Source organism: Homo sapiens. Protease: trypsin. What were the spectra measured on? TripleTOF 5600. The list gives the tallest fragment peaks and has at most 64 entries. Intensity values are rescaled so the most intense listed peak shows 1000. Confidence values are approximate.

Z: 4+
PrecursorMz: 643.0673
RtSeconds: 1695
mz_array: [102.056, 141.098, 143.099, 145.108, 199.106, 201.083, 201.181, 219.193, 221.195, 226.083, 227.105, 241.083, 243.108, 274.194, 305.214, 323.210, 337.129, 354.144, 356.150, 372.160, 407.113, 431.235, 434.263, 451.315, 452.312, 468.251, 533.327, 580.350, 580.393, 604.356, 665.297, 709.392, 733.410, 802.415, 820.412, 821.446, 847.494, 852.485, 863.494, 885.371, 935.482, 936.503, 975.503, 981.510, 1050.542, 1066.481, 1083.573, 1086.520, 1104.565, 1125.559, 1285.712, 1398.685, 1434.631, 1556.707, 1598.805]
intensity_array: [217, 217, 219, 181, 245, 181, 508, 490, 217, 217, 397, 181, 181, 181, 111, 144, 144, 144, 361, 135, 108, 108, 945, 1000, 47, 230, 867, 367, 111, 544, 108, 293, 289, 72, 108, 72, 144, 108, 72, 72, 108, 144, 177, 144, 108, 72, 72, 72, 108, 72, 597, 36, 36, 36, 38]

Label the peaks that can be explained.
y1 451.315; y2 580.350; y3 709.392; y5 935.482; y5^2 468.251; y6 1050.542; b1 434.263; b2 533.327; b3 604.356; b4 733.410; b6 975.503; b7-NH3 1086.520; int. NQ 243.108; immonium E 102.056; whole tag 305.214

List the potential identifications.
* [iTRAQ8plex]-EVAENQQNQSSDPEEEK[iTRAQ8plex], 99%

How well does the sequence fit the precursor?
The theoretical m/z is 643.0673, which gives an error of 0.0 ppm.